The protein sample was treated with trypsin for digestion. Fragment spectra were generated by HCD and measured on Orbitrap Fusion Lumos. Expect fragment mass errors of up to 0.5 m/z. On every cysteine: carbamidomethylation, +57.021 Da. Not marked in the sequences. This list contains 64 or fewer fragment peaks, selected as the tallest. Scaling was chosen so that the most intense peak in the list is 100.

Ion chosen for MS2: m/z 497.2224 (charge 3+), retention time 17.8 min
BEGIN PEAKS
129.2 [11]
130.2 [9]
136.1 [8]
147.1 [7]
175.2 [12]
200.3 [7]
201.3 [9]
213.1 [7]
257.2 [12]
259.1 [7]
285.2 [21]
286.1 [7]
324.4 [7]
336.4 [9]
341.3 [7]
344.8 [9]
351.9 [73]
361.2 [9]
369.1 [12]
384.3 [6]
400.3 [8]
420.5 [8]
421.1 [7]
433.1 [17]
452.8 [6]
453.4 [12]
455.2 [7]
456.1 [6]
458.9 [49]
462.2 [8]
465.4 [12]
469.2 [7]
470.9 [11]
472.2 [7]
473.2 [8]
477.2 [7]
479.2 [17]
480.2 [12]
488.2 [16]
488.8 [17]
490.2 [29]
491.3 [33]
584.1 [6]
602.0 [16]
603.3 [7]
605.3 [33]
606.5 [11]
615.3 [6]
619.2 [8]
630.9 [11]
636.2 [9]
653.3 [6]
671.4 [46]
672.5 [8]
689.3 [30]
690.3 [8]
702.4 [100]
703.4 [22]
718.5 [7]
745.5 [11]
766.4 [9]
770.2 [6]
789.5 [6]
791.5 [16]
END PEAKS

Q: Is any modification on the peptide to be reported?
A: The answer is no.

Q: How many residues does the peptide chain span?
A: The peptide is 13 residues long.

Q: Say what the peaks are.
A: 175.2 is y1; 257.2 is a2; 285.2 is b2; 336.4 is b6-H2O++; 351.9 is y6++; 361.2 is y3; 455.2 is b4-H2O; 472.2 is y4-H2O; 473.2 is b4; 490.2 is y4; 491.3 is parent-H2O+++; 605.3 is y5; 689.3 is b6; 690.3 is b6 13C; 702.4 is y6; 703.4 is y6 13C

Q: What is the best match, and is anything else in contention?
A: HFSTESVPDEEGR
Match probability: 99%
Could also be: none found

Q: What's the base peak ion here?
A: The peak at m/z 702.4 is assigned to y6, which represents the last 6 residues (PDEEGR), charge 1+.

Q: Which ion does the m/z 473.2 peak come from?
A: m/z 473.2 corresponds to b4, i.e. the first 4 residues (HFST), charge 1+.